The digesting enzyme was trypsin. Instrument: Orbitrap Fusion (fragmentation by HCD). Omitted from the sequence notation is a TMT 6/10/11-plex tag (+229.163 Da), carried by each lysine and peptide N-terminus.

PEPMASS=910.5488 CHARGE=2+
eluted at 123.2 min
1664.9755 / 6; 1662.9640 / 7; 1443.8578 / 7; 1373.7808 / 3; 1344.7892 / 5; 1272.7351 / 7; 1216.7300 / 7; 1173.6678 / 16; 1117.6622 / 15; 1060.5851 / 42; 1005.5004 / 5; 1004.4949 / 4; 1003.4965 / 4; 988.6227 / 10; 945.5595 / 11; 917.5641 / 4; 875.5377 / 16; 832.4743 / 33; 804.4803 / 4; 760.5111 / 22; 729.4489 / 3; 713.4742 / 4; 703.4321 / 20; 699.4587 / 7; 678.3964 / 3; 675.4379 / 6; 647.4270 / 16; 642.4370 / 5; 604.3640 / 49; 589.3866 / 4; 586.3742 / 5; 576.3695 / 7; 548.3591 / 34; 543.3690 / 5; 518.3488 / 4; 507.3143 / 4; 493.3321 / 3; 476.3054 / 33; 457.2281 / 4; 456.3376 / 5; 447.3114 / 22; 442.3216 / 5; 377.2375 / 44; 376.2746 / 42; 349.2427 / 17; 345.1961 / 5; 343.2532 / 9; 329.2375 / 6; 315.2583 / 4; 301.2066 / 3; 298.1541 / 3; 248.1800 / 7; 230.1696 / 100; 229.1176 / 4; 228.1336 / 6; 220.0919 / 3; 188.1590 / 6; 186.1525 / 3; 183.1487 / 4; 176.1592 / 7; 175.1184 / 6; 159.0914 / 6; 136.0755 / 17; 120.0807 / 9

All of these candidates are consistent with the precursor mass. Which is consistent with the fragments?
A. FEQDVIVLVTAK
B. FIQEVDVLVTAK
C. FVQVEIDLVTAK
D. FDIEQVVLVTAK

Best fit: C

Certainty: high
Peaks accounted for: imm. F (120.0807), internal VQ (228.1336), internal VE (229.1176), whole tag (230.1696), a_1 (349.2427), y_1 (376.2746), b_1 (377.2375), y_2 (447.3114), internal VEID (457.2281), b_2 (476.3054), y_3 (548.3591), a_3 (576.3695), b_3 (604.3640), y_4 (647.4270), a_4 (675.4379), b_4 (703.4321), y_5 (760.5111), a_5 (804.4803), b_5 (832.4743), y_6 (875.5377), a_6 (917.5641), b_6 (945.5595), y_7 (988.6227), b_7 (1060.5851), y_8 (1117.6622), b_8 (1173.6678), y_9 (1216.7300), b_9 (1272.7351), y_10 (1344.7892), b_10 (1373.7808), y_11 (1443.8578)